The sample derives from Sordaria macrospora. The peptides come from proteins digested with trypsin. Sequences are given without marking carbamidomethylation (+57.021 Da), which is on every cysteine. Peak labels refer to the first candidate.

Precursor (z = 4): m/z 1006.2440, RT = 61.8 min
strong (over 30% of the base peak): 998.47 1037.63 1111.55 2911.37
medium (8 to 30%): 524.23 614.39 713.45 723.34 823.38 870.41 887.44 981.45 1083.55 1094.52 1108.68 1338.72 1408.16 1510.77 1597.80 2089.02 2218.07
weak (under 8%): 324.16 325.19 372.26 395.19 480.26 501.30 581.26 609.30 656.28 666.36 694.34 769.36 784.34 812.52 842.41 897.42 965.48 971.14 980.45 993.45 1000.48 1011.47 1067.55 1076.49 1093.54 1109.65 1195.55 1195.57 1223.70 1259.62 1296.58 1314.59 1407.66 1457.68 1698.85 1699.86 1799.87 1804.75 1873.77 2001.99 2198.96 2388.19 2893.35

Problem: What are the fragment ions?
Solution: 372.26 y3, 501.30 y4, 614.39 y5, 713.45 y6, 812.52 y7, 1037.63 y9, 1108.68 y10, 1223.70 y11, 1338.72 y12, 1510.77 y14, 1597.80 y15, 1698.85 y16, 2001.99 y19, 2089.02 y20, 2218.07 y21, 2388.19 y23, 971.14 y28^3, 480.26 b4, 609.30 b5, 723.34 b6, 870.41 b7, 998.47 b8, 1111.55 b9, 325.19 b3-18, 980.45 b8-18, 981.45 b8-17, 1093.54 b9-18, 1094.52 b9-17, 842.41 a7, 1083.55 a9, 324.16 PPE internal, 395.19 PPEA internal, 524.23 PPEAE internal, 581.26 PPEAEG internal, 1699.86 y16 M+1

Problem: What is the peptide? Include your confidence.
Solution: TLQHENFQLPPEAEGLESTTTTSGDDDAPQVVIEKPK
Conf.: almost certain

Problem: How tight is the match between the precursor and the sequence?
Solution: Expected m/z 1006.2433; deviation +0.7 ppm.

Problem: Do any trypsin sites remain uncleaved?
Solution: None.

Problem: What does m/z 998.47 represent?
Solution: Peak m/z 998.47 -> b8: the first 8 residues (TLQHENFQ), charge 1+.